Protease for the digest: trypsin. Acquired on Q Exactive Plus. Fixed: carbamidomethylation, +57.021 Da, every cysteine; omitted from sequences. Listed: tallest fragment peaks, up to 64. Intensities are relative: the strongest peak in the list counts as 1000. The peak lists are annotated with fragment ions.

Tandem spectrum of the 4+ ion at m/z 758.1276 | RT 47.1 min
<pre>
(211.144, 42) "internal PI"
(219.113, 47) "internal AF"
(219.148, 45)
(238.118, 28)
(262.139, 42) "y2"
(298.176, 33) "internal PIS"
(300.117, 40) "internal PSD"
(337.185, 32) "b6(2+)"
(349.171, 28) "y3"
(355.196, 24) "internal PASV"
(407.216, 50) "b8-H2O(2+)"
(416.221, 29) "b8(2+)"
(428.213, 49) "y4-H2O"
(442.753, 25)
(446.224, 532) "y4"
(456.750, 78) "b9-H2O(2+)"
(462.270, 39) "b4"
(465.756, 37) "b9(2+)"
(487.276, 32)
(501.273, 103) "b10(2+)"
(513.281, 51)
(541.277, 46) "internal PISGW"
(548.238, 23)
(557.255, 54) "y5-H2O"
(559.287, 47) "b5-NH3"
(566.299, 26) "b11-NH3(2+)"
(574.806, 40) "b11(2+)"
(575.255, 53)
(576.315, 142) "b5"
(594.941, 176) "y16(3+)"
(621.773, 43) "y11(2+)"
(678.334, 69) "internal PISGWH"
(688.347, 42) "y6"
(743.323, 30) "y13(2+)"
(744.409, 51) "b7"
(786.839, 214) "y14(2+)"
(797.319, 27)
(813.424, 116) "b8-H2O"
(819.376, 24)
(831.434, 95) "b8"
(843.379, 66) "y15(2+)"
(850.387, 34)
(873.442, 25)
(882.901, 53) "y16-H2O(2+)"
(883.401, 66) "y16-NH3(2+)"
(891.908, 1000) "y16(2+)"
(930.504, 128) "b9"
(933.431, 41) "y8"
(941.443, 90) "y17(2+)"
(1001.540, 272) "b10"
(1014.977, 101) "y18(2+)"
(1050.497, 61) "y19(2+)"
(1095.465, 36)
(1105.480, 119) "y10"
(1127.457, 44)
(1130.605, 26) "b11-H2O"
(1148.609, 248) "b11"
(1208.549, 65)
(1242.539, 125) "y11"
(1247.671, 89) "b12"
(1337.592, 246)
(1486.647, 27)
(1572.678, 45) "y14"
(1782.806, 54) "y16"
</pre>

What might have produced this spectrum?
KIGYNPASVAFVPISGWHGDNMLEPSDK (very strong)

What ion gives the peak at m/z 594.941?
Peak at m/z 594.941, assigned y16(3+): the last 16 residues (PISGWHGDNMLEPSDK), charge 3+.